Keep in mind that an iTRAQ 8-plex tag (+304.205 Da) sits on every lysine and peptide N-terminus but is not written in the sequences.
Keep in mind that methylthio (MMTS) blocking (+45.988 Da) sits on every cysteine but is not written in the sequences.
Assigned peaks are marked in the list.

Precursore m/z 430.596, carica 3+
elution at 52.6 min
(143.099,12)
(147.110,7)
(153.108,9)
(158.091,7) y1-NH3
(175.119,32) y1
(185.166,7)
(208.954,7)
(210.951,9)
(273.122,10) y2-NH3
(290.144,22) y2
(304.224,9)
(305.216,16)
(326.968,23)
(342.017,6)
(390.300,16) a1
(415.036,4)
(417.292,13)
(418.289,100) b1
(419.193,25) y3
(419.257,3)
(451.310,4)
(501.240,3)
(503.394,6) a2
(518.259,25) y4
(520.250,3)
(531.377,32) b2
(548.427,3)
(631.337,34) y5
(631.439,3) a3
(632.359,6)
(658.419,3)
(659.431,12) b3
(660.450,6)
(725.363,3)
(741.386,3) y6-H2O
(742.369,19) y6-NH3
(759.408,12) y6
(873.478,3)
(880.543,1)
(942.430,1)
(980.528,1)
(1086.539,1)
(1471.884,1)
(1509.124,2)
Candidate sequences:
1) LLQLVEDR - 0.99
Mods: only the fixed ones
Molecular formula: C50[13C]7H100N15[15N]O17
Theoretical neutral mass: 1288.7658 Da
Explained intensity: 68%
Protein match: Probable ATP-dependent RNA helicase DDX5 (DDX5, P17844)
Position in protein: 471-478
Species: Homo sapiens
Observed mass: 1288.766 Da
Stretches of unproven order: none

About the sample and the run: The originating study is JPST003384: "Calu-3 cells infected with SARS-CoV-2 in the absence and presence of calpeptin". Organism of origin: Homo sapiens. Conditions of this sample: strain: Calu-3; material: cells. Enzyme: trypsin. MS instrument: TripleTOF 5600.